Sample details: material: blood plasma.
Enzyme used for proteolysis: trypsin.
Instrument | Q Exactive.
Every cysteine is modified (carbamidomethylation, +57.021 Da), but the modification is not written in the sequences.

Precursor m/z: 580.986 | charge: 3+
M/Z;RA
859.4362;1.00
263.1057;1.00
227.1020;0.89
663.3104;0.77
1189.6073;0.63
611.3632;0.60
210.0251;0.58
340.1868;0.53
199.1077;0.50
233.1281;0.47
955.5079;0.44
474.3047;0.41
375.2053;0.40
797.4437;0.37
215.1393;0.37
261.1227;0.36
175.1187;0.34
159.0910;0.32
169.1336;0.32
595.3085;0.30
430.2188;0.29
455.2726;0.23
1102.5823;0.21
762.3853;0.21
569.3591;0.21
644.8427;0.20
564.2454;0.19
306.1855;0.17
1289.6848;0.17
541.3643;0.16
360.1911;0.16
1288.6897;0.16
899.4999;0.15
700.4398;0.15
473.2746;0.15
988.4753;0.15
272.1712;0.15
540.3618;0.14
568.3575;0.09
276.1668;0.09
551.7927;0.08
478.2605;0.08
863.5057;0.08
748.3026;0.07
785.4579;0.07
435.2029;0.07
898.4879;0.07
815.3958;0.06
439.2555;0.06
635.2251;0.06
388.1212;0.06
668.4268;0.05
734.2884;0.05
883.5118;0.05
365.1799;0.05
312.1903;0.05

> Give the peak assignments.
159.0910,imm. W
175.1187,y1
276.1668,y2
306.1855,y5 2+
312.1903,a3
340.1868,b3
439.2555,internal-PEIV
474.3047,y4
478.2605,y8 2+
551.7927,y9 2+
595.3085,y10 2+
611.3632,y5
644.8427,y11 2+
797.4437,y6
898.4879,y7
955.5079,y8
1102.5823,y9
1189.6073,y10
1288.6897,y11
1289.6848,y11 isotope

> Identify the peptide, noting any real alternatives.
{"LPEIVSFGTWHVVTR": "99%"}

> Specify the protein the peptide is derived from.
Complement C3 (LOC106595495, A0A1S3QRL5), residues 210 to 224; the same sequence is also encoded elsewhere (other genes: 2).

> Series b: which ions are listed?
b3.

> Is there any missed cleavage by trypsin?
Count: 0.

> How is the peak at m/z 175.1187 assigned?
It is y1 at m/z 175.1187: the last residue (R), charge 1+.